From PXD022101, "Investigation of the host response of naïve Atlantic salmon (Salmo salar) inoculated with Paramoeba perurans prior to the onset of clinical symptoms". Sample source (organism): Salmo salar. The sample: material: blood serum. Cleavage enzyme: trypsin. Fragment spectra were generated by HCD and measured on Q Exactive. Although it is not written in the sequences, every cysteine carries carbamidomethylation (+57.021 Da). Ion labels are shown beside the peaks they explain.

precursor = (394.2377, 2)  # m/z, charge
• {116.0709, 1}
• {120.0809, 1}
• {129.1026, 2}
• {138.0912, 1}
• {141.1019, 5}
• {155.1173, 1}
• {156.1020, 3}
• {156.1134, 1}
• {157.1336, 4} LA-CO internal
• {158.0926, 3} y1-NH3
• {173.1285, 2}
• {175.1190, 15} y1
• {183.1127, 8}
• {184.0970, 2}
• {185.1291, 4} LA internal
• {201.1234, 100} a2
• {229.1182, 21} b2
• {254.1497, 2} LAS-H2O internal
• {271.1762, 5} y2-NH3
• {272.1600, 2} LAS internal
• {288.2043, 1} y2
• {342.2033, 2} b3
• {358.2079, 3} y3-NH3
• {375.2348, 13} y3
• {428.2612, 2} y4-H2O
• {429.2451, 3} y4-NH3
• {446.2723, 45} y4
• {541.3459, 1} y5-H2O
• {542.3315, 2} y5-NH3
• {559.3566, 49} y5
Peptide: DLLASLR
Estimated confidence: near certain
Runners-up: none
Formula: C34H62N10O11
Theoretical neutral mass: 786.4600 Da
Bonds covered: 5 of 6
Precursor neutral mass: 786.461 Da
Order taken from the database: D1-L2